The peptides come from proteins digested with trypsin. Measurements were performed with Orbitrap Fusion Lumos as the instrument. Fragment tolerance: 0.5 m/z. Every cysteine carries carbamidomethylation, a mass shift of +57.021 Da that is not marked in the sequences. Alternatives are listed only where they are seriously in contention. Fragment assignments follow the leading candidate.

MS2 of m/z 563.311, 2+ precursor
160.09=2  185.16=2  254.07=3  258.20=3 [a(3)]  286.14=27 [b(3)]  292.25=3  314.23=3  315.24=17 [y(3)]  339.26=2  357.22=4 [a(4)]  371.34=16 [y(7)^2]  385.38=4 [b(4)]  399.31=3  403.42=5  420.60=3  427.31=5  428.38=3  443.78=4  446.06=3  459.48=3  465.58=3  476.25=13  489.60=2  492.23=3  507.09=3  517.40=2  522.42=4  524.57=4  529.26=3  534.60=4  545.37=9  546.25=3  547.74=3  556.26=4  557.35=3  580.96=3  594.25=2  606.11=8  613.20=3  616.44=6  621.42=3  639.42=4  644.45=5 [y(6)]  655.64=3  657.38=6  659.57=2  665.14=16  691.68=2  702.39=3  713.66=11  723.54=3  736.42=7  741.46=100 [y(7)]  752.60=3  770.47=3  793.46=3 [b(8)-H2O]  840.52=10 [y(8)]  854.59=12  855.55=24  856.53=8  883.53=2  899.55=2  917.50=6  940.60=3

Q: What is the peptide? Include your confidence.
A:
1) GDIVPSEIPAK	99%

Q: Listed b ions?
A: b3 and b4.

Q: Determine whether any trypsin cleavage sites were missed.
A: None.